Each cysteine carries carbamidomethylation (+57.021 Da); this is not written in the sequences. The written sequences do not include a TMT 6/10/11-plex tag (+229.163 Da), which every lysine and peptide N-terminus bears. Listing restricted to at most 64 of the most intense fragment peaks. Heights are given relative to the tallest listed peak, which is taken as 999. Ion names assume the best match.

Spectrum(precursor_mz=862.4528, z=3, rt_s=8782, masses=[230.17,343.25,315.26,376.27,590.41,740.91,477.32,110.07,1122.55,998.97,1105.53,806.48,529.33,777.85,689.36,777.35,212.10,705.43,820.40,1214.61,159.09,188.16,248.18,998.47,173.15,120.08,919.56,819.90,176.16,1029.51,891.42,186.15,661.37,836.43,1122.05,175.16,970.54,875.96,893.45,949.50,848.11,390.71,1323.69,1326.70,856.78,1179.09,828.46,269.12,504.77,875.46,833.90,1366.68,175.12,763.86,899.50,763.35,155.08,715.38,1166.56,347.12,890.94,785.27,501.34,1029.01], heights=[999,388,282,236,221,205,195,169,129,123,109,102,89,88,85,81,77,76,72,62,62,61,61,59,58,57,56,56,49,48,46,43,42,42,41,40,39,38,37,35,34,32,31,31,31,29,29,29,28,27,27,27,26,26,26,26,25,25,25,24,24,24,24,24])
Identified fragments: none
Ranked matches: not identified
Neutral mass: 2584.337 Da

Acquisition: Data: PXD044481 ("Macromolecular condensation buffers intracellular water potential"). The biological source of the sample is Mus musculus. Protease used: trypsin. Fragment spectra were generated by HCD and measured on Q Exactive.